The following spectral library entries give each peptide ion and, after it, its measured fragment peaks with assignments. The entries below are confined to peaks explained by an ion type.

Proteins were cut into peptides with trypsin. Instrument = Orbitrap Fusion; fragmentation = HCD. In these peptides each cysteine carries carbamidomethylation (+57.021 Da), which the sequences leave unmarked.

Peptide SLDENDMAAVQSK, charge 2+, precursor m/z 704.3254
129.1015 | 8% y1-H2O
147.1118 | 8% y1
173.1274 | 100% a2
201.1221 | 28% b2
216.0966 | 9% int QS
217.0807 | 8% int DE-CO
228.1329 | 4% int VQ
229.1168 | 5% int LD
234.1434 | 20% y2
245.0754 | 19% int DE
316.1486 | 21% b3
341.1073 | 4% int DEN-H2O
344.1910 | 14% y3-H2O
345.1749 | 16% y3-NH3
359.1179 | 7% int DEN
362.2015 | 26% y3
389.1470 | 4% int DMAA
461.2696 | 19% y4
474.1443 | 6% int DEND
532.3064 | 24% y5
603.3429 | 26% y6
657.2333 | 4% b6-NH3
734.3829 | 18% y7
849.4082 | 18% y8
963.4506 | 21% y9
1092.4913 | 10% y10
1190.4979 | 4% y11-NH3
1207.5171 | 28% y11
Confidence: 0.99

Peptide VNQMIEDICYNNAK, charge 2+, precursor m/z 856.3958
147.1121 | 45% y1
201.1223 | 33% y2-NH3
214.1175 | 43% b2
325.1493 | 30% b3-NH3
332.1906 | 17% y3
342.1756 | 100% b3
473.2149 | 21% b4
609.2971 | 17% y5
769.3290 | 25% y6
882.4036 | 18% y7
997.4352 | 22% y8
1126.4778 | 41% y9
1239.5616 | 19% y10
Confidence: 0.99